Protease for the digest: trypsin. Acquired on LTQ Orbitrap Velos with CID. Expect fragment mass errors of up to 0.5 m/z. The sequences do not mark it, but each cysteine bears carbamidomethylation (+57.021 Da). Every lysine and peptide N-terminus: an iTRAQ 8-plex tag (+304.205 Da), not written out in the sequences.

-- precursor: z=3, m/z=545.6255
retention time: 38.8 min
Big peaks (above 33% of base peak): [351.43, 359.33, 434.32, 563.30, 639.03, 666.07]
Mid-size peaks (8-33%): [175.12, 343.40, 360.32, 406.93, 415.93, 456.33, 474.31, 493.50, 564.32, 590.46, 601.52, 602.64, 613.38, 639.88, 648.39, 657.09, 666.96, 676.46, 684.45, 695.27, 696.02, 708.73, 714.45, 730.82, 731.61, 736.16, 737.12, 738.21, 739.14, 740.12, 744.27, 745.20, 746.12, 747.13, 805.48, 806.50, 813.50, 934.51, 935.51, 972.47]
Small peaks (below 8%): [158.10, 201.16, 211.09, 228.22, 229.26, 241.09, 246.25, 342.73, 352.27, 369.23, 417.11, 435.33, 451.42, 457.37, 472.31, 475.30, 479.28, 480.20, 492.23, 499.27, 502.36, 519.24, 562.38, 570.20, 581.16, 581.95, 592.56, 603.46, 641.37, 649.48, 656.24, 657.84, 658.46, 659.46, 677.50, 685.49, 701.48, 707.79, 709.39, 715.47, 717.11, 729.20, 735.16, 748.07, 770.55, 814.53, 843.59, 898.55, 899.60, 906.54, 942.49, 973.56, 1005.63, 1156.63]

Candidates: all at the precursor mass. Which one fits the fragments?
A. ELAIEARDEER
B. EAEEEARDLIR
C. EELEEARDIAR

C, i.e. EELEEARDIAR. Ion types: b and y; matched: 7 for A, 5 for B and 19 for C.

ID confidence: almost certain
Matched peaks: 175.12 y1 +R, 246.25 y2 +A, 359.33 y3 +I, 474.31 y4 +D, 701.48 y6 +AR, 351.43 y6++, 415.93 y7++ +E, 601.52 y10++ +ELE, 434.32 b1 +E, 563.30 b2 +E, 676.46 b3 +L, 805.48 b4 +E, 934.51 b5 +E, 1005.63 b6 +A, 639.03 b8++ +RD, 695.27 b9++ +I, 730.82 b10++ +A, 158.10 y1-NH3, 228.22 y2-H2O, 456.33 y4-H2O, 613.38 y5-NH3, 684.45 y6-NH3, 813.50 y7-NH3, 406.93 y7-H2O++, 658.46 b3-H2O, 648.39 a3, 360.32 y3 M+1, 435.33 b1 M+1, 475.30 y4 M+1, 564.32 b2 M+1, 677.50 b3 M+1, 685.49 y6-NH3 M+1, 806.50 b4 M+1, 814.53 y7-NH3 M+1, 935.51 b5 M+1